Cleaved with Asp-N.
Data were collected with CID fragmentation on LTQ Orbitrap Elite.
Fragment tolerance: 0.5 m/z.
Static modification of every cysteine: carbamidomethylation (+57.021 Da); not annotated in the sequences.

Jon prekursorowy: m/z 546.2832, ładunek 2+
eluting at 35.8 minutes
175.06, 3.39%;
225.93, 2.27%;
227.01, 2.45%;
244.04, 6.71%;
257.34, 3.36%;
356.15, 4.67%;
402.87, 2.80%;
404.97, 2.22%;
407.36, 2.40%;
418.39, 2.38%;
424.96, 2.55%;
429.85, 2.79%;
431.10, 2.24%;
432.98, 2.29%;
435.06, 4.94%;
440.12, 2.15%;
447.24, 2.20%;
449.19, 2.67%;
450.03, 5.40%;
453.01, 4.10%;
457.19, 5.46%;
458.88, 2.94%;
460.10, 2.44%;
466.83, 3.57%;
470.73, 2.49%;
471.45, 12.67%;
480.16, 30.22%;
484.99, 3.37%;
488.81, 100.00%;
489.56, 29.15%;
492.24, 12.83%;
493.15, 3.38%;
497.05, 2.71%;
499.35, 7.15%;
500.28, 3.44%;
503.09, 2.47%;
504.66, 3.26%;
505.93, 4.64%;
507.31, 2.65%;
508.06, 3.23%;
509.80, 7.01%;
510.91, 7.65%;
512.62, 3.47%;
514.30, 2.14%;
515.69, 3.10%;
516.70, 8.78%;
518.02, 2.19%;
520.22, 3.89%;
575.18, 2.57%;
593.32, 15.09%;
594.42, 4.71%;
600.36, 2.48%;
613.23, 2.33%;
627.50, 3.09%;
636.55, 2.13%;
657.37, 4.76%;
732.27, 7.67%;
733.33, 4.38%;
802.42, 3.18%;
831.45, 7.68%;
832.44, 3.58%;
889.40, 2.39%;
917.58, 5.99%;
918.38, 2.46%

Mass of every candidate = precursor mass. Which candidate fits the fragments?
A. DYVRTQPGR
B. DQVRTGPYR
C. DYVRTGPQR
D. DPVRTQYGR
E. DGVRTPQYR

Selected: B, DQVRTGPYR. Totals of matched b and y ions: 7 for A, 12 for B, 6 for C, 6 for D and 5 for E.

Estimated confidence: firm
Peaks accounted for:
ion	m/z
y1	175.06
y4	492.24
y5	593.32
y8++	488.81
b2	244.04
b4	499.35
b5	600.36
b6	657.37
b8	917.58
y7-NH3	831.45
y8-H2O++	480.16
b2-NH3	227.01
y4 13C	493.15
y5 13C	594.42
y7-NH3 13C	832.44
b8 13C	918.38